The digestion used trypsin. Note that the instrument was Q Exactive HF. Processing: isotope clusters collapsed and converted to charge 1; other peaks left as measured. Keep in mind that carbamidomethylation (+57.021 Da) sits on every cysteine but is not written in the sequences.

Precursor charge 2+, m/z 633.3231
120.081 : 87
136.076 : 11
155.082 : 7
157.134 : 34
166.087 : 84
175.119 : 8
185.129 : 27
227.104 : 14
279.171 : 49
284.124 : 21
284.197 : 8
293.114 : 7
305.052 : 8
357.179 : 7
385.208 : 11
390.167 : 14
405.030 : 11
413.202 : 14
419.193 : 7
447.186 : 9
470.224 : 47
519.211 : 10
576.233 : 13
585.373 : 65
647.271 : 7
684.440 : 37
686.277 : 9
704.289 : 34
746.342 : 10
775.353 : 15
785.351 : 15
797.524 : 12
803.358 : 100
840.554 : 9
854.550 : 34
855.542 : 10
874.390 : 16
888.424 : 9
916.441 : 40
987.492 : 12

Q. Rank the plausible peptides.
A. GPEYEGAVIALF 99%

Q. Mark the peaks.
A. 803.358 (b8) | 120.081 (imm. F) | 166.087 (y1) | 279.171 (y2) | 916.441 (b9) | 157.134 (int. IA-CO) | 704.289 (b7) | 185.129 (int. IA) | 284.124 (b3) | 785.351 (b8-H2O) | 390.167 (int. PEY) | 227.104 (int. PE) | 576.233 (b5) | 136.076 (imm. Y) | 519.211 (int. PEYE) | 447.186 (b4) | 686.277 (b7-H2O) | 284.197 (int. AVI) | 419.193 (a4) | 647.271 (int. PEYEGA) | 293.114 (int. EY) | 155.082 (b2) | 357.179 (int. EGAV)

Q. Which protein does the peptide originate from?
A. Translocon Sec61/SecY plug domain-containing protein (SMACR_05120, A0A8S8ZMM1), residues 208 to 219.

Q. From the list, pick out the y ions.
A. y1 and y2.

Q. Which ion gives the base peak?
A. The m/z 803.358 peak is b8, meaning the first 8 residues (GPEYEGAV), charge 1+.

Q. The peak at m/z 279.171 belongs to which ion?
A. The ion y2 gives the peak at m/z 279.171; it corresponds to the last 2 residues (LF), charge 1+.